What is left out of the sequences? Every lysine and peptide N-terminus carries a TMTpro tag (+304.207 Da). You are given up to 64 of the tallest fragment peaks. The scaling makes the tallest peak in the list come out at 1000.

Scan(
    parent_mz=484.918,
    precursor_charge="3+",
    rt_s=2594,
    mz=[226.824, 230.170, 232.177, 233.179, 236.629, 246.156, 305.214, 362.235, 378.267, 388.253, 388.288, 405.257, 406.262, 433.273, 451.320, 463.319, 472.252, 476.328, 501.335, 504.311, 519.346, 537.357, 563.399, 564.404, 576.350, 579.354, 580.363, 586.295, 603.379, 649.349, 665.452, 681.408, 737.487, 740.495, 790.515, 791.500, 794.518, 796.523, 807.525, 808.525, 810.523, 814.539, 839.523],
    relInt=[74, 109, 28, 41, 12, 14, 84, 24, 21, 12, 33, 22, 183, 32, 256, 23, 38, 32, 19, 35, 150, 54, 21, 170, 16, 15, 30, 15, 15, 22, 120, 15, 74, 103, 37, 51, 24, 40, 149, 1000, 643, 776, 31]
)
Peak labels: 246.156 is y2, 472.252 is y4, 236.629 is y4^2+, 586.295 is y5, 433.273 is b1, 649.349 is b3, 305.214 is cleaved tag
What it could be:
* QESAFNPEAR	90%
Modified residues: only the fixed ones
Molecular formula: C56[13C]7H98N16[15N]2O21
Monoisotopic mass: 1451.7329 Da
Protein: Soluble lytic murein transglycosylase (Bd1285, Q6MNH0)
Residues: 607-616
Order not fixed by the main ion series: E2-S3, A4-F5, P7-E8, A9-R10

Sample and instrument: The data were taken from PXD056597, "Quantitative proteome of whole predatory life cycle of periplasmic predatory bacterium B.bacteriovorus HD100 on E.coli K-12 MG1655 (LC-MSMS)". Derived from Bdellovibrio bacteriovorus HD100. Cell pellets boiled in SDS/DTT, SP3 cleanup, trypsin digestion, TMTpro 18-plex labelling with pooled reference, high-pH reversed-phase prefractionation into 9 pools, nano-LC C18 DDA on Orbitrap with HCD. Peptides were generated by digestion with trypsin. Acquisition instrument: Orbitrap Fusion Lumos.